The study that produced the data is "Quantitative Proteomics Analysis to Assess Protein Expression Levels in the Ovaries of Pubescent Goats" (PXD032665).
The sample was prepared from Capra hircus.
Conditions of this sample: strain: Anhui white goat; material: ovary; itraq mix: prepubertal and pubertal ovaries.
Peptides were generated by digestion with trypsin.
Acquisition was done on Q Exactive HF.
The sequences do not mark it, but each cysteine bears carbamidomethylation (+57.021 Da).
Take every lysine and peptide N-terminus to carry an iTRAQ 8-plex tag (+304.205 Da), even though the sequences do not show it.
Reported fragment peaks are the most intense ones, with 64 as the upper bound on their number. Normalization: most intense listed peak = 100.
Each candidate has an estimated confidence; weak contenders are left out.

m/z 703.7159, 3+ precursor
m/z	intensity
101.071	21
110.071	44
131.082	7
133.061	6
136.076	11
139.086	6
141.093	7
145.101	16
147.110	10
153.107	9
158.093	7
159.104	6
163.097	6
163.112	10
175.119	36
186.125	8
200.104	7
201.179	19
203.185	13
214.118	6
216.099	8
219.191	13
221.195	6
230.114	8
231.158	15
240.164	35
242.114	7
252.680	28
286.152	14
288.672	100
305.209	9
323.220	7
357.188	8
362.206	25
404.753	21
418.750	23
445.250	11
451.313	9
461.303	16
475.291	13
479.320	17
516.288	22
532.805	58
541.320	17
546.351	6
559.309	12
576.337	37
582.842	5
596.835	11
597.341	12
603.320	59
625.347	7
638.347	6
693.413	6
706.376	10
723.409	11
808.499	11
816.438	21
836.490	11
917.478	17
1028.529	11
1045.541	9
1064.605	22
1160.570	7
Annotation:
175.119 y1
445.250 y4
516.288 y5
603.320 y6
816.438 y8
917.478 y9
1045.541 y10
1160.570 y11
231.158 b1^2+
576.337 b2
288.672 b2^2+
723.409 b3
362.206 b3^2+
836.490 b4
418.750 b4^2+
475.291 b5^2+
1064.605 b6
532.805 b6^2+
596.835 b7^2+
158.093 y1-17
286.152 y2-17
357.188 y3-17
559.309 b2-17
706.376 b3-17
638.347 b8-18^2+
808.499 a4
186.125 int NV-28
200.104 int AQ
214.118 int NV
216.099 int TN
230.114 int QT
101.071 imm. Q
597.341 b7^2+ M+1
Interpretation: RN(+0.98)FILDQTNVSAAAQR (0.99)
PTMs: deamidation on N2 | Elemental formula: C83[13C]7H149N28[15N]O29 | Precursor mass error: -1.1 ppm | Bonds covered: 12 of 15 | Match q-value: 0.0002 | Order taken from the database: N9-V10, A13-Q15